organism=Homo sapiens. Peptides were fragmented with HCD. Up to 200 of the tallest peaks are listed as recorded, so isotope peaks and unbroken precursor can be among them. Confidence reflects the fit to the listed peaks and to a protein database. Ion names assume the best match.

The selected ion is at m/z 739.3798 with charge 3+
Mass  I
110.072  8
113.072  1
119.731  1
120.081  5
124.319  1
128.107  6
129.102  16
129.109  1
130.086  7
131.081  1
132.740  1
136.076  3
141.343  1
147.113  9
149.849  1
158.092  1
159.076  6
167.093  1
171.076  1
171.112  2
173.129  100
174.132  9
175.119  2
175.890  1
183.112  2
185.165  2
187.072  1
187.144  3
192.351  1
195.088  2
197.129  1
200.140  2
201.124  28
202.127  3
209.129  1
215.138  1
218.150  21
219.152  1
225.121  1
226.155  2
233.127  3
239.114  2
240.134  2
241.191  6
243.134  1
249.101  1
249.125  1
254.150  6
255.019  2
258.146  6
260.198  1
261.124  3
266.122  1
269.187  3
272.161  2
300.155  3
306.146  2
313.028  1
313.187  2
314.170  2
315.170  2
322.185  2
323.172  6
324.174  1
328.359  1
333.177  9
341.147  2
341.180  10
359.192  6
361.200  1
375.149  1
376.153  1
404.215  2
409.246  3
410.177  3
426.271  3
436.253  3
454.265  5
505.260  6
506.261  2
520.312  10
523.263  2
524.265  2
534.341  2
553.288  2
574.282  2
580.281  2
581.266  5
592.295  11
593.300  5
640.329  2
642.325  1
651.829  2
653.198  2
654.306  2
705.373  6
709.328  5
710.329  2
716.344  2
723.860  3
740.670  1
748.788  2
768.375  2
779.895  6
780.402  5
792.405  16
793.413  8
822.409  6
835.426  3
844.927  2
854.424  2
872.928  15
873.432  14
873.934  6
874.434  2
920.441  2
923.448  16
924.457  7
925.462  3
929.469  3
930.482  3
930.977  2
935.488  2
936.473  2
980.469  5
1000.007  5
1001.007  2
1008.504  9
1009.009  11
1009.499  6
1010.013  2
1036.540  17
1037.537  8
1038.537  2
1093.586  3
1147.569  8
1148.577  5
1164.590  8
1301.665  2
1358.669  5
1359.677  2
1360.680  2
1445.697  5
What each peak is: imm H = 110.072, y1-H2O = 129.102, y1-NH3 = 130.086, internal-GT-CO = 131.081, y1 = 147.113, internal-GT = 159.076, y3^2 = 167.093, internal-LG = 171.112, a2 = 173.129, a2 13C = 174.132, b2-H2O = 183.112, internal-GE = 187.072, internal-TL-CO = 187.144, internal-GH = 195.088, internal-TL-H2O = 197.129, y2-H2O = 200.140, b2 = 201.124, b2 13C = 202.127, internal-TL = 215.138, y2 = 218.150, y2 13C = 219.152, internal-EI-H2O = 225.121, b3-H2O = 240.134, internal-EI = 243.134, internal-LGT-H2O = 254.150, b3 = 258.146, internal-HQ = 266.122, internal-LGT = 272.161, internal-LGE = 300.155, y3 = 333.177, b4-H2O = 341.180, b4 = 359.192, internal-STAD = 375.149, y4 = 404.215, internal-SGHQ = 410.177, b5-H2O = 454.265, y5 = 505.260, y5 13C = 506.261, y6-H2O = 574.282, y6 = 592.295, y6 13C = 593.300, b7-H2O = 640.329, y12-H2O^2 = 642.325, y7 = 705.373, y15^2 = 779.895, y15^2 13C = 780.402, y8 = 792.405, y8 13C = 793.413, y16-H2O^2 = 835.426, y17^2 = 872.928, y17^2 13C = 873.432, y17^2 13C2 = 873.934, y17^2 13C3 = 874.434, y9 = 923.448, y9 13C = 924.457, y9 13C2 = 925.462, y18^2 = 929.469, b20^2 = 1000.007, y20^2 = 1008.504, y20^2 13C = 1009.009, y10 = 1036.540, y10 13C = 1037.537, y10 13C2 = 1038.537, y11-NH3 = 1147.569, y11-NH3 13C = 1148.577, y11 = 1164.590, y12 = 1301.665, y13 = 1358.669, y13 13C = 1359.677, y13 13C2 = 1360.680, y14 = 1445.697
Interpretation: SLGTLGEISGHQLMSLSTADAK
Probability correct: 99%
Modified residues: none
Elemental formula: C93H158N26O34S
Calculated monoisotopic mass: 2215.1154 Da
Precursor mass error: +1.0 ppm
Explained intensity: 75%
Source protein: Phytanoyl-CoA hydroxylase-interacting protein (PHYHIP, Q92561)
Location: 295-316